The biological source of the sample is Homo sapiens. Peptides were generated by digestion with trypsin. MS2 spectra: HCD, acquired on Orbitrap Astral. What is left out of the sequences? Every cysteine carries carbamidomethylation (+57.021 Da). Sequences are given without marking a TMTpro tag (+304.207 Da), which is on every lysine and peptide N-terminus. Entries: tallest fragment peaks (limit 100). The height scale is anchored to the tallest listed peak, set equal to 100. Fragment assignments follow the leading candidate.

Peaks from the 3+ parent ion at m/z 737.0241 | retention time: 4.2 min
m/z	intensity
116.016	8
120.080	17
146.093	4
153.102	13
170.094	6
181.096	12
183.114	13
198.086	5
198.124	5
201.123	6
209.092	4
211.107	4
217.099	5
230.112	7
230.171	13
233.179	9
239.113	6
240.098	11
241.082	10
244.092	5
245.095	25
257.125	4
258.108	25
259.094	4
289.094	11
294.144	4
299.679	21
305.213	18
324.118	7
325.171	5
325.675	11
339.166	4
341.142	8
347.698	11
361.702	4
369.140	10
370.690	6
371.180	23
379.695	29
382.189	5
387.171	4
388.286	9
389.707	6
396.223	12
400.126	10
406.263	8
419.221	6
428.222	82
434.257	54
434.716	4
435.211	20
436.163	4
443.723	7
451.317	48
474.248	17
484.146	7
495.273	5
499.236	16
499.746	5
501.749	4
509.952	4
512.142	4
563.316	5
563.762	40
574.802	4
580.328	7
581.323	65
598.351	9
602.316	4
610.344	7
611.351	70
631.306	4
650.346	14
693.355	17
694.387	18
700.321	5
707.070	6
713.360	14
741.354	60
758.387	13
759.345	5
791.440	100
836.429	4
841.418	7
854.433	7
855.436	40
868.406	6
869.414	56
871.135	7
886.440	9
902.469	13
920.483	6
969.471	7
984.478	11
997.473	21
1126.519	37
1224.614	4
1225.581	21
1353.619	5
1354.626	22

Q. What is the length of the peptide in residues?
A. A total of 12 residues.

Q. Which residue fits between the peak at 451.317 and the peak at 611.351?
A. Peak-to-peak difference 160.034; matches cysteine (C) with carbamidomethylation, residue mass 160.031.

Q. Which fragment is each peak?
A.
* 451.32 = y1
* 611.35 = y2
* 758.39 = y3
* 379.70 = y3++
* 855.44 = y4
* 428.22 = y4++
* 984.48 = y5
* 434.26 = b1
* 581.32 = b2
* 741.35 = b3
* 869.41 = b4
* 997.47 = b5
* 1126.52 = b6
* 1225.58 = b7
* 1354.63 = b8
* 694.39 = y3-CH4SO
* 347.70 = y3-CH4SO++
* 371.18 = y3-NH3++
* 791.44 = y4-CH4SO
* 396.22 = y4-CH4SO++
* 920.48 = y5-CH4SO
* 563.32 = b2-H2O
* 406.26 = a1
* 713.36 = a3
* 841.42 = a4
* 969.47 = a5
* 217.10 = internal PM[+15.9949]-CO
* 230.11 = internal QE-CO
* 240.10 = internal QE-H2O
* 245.10 = internal PM[+15.9949]
* 257.13 = internal QQ
* 258.11 = internal QE
* 289.09 = internal CQ
* 436.16 = internal FCQ
* 120.08 = immonium F
* 305.21 = cleaved tag

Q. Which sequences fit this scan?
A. EFCQQEVEPM[+15.9949]CK
Estimated confidence: 0.99
Other possibilities: none in contention

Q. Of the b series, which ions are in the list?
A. b1, b2, b3, b4, b5, b6, b7 and b8.

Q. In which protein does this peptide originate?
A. Ubiquitin thioesterase OTUB1 (OTUB1, Q96FW1), residues 202 to 213.